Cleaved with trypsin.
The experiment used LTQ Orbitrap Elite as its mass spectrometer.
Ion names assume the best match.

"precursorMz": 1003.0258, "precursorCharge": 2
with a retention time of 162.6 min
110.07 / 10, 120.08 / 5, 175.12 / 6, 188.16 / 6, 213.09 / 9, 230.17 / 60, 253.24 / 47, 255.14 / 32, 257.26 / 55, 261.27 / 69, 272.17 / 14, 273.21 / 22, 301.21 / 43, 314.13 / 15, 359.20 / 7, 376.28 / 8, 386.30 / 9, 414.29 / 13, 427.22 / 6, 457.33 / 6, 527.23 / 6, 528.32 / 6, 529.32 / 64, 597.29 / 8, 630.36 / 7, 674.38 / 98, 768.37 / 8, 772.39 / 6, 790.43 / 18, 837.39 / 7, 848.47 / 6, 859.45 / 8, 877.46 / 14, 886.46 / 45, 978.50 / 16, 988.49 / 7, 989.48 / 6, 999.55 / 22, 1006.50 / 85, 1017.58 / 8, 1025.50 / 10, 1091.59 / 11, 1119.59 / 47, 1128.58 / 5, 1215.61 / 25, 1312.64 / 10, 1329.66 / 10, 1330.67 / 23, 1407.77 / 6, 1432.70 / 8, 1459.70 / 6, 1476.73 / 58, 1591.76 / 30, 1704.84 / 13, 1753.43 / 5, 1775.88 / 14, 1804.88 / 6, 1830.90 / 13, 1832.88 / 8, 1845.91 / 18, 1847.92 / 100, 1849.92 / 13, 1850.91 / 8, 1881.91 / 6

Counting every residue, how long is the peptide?
Length: 16 residues.

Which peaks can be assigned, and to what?
175.12 y1 +R, 272.17 y2 +P, 359.20 y3 +S, 674.38 y6 +TLT, 886.46 y8 +PD, 999.55 y9 +I, 1128.58 y10 +E, 1215.61 y11 +S, 1329.66 y12 +N, 1476.73 y13 +F, 1591.76 y14 +D, 1704.84 y15 +L, 301.21 b1 +[TMT6plex]-A, 414.29 b2 +L, 529.32 b3 +D, 790.43 b5 +FN, 877.46 b6 +S, 1006.50 b7 +E, 1119.59 b8 +I, 1432.70 b11 +PDT, 255.14 y2-NH3, 772.39 y7-NH3, 1312.64 y12-NH3, 1459.70 y13-NH3, 859.45 b6-H2O, 988.49 b7-H2O, 989.48 b7-NH3, 273.21 a1, 386.30 a2, 978.50 a7, 1091.59 a8, 213.09 PD internal, 314.13 PDT internal, 427.22 SEIP internal, 120.08 imm. F, 230.17 cleaved tag

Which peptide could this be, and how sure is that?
{"[TMT6plex]-ALDFNSEIPDTLTSPR": "confident"}

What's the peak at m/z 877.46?
Peak m/z 877.46 -> b6: the first 6 residues (ALDFNS), charge 1+.

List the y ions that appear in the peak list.
y1, y2, y3, y6, y8, y9, y10, y11, y12, y13, y14 and y15.

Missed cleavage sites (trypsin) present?
No site was missed.

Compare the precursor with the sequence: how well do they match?
Using the theoretical m/z of 1003.0256, one obtains an error of +0.2 ppm.